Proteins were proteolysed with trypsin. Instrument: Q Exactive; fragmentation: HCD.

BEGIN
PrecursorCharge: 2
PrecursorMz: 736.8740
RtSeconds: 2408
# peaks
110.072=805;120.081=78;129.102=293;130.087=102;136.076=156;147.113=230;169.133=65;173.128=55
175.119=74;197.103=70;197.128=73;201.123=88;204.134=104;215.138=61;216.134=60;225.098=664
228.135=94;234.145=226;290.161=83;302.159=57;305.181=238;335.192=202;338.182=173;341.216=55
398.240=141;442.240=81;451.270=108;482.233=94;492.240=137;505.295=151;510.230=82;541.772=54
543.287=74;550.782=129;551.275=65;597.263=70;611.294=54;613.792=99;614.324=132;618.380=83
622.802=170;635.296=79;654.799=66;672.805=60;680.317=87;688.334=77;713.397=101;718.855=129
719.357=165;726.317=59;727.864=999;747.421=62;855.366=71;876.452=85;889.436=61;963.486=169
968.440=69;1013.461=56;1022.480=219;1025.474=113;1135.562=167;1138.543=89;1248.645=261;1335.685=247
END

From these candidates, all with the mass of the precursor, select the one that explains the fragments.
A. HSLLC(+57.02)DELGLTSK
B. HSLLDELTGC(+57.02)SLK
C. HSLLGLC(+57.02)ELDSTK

A, sequence HSLLC(+57.02)DELGLTSK. In terms of matched b and y ions, the counts are 19 for A, 8 for B and 10 for C.

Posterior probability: 0.99
Fragment matches: 110.07 immonium H, 129.10 y1-H2O, 130.09 y1-NH3, 147.11 y1, 173.13 internal SL-CO, 197.10 a2, 197.13 internal LT-H2O, 201.12 internal SL, 215.14 internal LT, 216.13 y2-H2O, 225.10 b2, 234.15 y2, 335.19 y3, 338.18 b3, 451.27 b4, 505.30 y5, 611.29 b5, 618.38 y6, 726.32 b6, 727.86 precursor-H2O²⁺, 747.42 y7, 855.37 b7, 968.44 b8, 1022.48 y9, 1025.47 b9, 1135.56 y10, 1138.54 b10, 1248.65 y11, 1335.69 y12